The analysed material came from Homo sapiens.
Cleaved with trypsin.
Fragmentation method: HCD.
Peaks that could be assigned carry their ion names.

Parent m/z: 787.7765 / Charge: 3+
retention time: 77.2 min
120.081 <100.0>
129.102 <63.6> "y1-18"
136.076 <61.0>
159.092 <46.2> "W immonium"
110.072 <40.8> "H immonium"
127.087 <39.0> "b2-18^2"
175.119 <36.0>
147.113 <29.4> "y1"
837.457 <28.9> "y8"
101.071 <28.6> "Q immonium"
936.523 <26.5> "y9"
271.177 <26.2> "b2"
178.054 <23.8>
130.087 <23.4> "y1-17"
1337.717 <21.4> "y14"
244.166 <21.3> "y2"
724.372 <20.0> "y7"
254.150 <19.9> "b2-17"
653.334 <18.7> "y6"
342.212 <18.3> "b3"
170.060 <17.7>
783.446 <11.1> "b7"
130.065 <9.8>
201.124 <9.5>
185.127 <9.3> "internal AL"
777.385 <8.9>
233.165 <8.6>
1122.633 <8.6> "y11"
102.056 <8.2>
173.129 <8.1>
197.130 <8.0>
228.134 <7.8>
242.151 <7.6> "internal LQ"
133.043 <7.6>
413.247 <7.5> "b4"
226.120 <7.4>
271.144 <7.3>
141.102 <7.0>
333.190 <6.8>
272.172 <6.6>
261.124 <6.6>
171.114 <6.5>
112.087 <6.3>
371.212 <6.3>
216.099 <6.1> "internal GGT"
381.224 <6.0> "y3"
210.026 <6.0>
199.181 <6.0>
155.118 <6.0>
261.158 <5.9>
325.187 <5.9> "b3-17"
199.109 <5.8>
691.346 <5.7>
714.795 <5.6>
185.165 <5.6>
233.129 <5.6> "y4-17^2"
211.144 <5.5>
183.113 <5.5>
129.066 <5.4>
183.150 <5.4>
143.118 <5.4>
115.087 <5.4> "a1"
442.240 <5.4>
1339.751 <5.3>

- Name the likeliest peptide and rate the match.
  [+43.0058]-VKAALWALQGGTSVVIANGTHPK (secure, 98%)

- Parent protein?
  Delta-1-pyrroline-5-carboxylate synthase (ALDH18A1, P54886), residues 312 to 334.

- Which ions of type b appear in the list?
  b2, b3, b4 and b7.

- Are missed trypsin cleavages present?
  Missed cleavages: 1; C-terminal to K2.